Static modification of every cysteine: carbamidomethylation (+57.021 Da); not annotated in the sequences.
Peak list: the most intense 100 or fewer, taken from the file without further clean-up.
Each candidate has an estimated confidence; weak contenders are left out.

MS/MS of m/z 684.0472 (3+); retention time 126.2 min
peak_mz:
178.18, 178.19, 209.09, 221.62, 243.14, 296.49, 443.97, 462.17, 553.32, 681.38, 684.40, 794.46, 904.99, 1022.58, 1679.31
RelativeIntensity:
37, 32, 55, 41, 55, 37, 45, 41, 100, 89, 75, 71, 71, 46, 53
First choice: NKLDLETLTDILQHQIR 90%
Modified residues: none
Chemical formula: C89H152N26O29
Share of listed intensity explained: 36%
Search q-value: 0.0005
From protein: Arylamine N-acetyltransferase 1 (NAT1, P18440)
Neutral mass: 2049.120 Da
Order taken from the database: N1-T9, D10-I11, H14-R17
Ion assignments: 553.32 [y4], 681.38 [y5], 794.46 [y6], 1022.58 [y8]

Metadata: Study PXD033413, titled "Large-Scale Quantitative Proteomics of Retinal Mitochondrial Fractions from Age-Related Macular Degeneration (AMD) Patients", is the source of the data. Biological source: Homo sapiens. Sample details: material: retinal pigment epithelium, organelle-enriched fraction; clinical group: no AMD (Minnesota Grading System stage 1). Digest: trypsin. Acquisition was done on Orbitrap Fusion Lumos.